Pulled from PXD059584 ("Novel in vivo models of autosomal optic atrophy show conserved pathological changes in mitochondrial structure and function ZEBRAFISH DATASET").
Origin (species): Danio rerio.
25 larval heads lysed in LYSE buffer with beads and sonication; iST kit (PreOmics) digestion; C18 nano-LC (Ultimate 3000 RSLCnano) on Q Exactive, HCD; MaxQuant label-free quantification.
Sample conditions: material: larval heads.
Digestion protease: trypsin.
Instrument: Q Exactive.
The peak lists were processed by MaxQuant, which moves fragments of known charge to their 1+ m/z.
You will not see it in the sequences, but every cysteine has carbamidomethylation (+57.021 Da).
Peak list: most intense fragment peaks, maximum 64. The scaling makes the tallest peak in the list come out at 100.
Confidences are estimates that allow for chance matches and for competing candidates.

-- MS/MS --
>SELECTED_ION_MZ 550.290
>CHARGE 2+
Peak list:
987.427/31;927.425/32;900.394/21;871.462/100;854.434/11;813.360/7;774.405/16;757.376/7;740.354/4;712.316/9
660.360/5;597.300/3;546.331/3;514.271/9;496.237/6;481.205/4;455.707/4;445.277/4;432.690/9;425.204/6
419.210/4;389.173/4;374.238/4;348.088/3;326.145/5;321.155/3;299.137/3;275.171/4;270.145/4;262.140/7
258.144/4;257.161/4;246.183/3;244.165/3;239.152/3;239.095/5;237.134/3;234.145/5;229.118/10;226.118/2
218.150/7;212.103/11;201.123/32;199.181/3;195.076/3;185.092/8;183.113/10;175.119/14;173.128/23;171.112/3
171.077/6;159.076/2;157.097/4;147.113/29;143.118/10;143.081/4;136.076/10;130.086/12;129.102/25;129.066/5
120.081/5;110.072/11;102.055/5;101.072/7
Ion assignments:
147.113  y1
275.171  y2
374.238  y3
445.277  y4
546.331  y5
660.360  y6
774.405  y7
871.462  y8
229.118  b2
129.102  y1-H2O
130.086  y1-NH3
257.161  y2-H2O
258.144  y2-NH3
757.376  y7-NH3
854.434  y8-NH3
201.123  a2
326.145  int PNN
597.300  int PNNTAV
101.072  Imm-Q
First choice: IDPNNTAVQK
Confidence: 0.99
Molecular formula: C46H78N14O17 | Explained intensity: 46% | Bonds covered: 8 of 9 | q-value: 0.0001 | From protein: Mitochondrial import receptor subunit TOM34 (tomm34, Q6ZM24) | Position in protein: 287-296